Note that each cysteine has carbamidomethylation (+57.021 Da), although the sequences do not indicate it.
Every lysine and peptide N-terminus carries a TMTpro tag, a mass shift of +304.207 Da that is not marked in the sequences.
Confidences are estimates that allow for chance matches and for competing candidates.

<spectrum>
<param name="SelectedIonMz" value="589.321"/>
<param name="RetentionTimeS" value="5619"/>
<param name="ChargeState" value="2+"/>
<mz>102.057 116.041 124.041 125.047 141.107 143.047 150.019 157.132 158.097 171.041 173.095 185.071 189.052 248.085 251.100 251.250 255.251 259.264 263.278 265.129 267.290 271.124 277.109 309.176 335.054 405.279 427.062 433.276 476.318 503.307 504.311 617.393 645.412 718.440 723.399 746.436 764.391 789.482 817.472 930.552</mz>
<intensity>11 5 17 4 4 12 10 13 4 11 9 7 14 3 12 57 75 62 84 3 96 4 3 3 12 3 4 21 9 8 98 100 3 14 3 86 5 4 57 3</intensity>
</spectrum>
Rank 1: GAAIEALND, 0.98
Modified residues: only the fixed ones | Formula: C44[13C]7H85N11[15N]2O18 | Intensity explained: 42% | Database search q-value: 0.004 | Observed mass: 1176.627 Da | Order taken from the database: G1-A2, N8-D9
Matched peaks:
248.085	y(2)
405.279	a(2)
433.276	b(2)
476.318	a(3)
504.311	b(3)
617.393	b(4)
718.440	a(5)
746.436	b(5)
789.482	a(6)
817.472	b(6)
930.552	b(7)

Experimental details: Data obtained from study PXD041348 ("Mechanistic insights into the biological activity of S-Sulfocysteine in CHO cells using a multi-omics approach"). The sample was taken from Cricetulus griseus. Recorded for this sample: run type: fraction series; strain: CHO-K1 GS; material: cells; extract: tryptic peptides, high pH reversed-phase fraction; fraction: fraction 1. The proteins were cleaved with trypsin. The mass spectrometer used for acquisition was timsTOF Pro.